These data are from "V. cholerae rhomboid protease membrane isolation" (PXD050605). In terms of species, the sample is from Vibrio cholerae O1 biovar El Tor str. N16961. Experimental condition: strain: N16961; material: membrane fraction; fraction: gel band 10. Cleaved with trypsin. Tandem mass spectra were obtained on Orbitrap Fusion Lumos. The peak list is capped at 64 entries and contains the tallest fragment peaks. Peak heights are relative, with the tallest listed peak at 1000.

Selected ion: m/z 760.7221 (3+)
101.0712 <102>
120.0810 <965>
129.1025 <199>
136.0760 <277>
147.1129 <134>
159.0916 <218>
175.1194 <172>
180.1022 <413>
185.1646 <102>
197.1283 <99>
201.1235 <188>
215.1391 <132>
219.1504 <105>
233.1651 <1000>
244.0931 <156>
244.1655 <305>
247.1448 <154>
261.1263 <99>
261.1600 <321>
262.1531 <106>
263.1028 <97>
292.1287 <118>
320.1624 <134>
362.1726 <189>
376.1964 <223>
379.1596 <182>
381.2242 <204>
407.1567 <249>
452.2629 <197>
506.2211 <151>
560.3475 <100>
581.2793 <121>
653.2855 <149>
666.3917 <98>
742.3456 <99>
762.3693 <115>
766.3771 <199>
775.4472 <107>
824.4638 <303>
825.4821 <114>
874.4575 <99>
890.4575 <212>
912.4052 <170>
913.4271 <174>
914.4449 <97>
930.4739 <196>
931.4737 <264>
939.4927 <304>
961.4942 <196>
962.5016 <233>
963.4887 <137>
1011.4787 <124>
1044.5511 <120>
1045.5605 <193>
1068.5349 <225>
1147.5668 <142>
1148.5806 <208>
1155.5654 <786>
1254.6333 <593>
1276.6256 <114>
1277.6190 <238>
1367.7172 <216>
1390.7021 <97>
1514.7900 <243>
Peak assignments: 147.1129 y1, 244.1655 y2, 381.2242 y3, 452.2629 y4, 666.3917 y6, 824.4638 y8, 939.4927 y9, 1068.5349 y10, 1155.5654 y11, 1254.6333 y12, 1367.7172 y13, 1514.7900 y14, 261.1600 b2, 766.3771 b7, 129.1025 y1-H2O, 233.1651 a2, 197.1283 int. TI-H2O, 215.1391 int. TI, 219.1504 int. VF-CO, 244.0931 int. DAG, 247.1448 int. VF, 263.1028 int. FD, 292.1287 int. AGY, 320.1624 int. GYV, 407.1567 int. DAGY, 120.0810 F immonium, 136.0760 Y immonium
Candidate sequences:
#1 LFDAGYVFIVSEDGTTIAHPK, 99%
Monoisotopic mass: 2279.1474 Da; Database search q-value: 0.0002; Protein's organism: Vibrio cholerae; Neutral mass: 2279.144 Da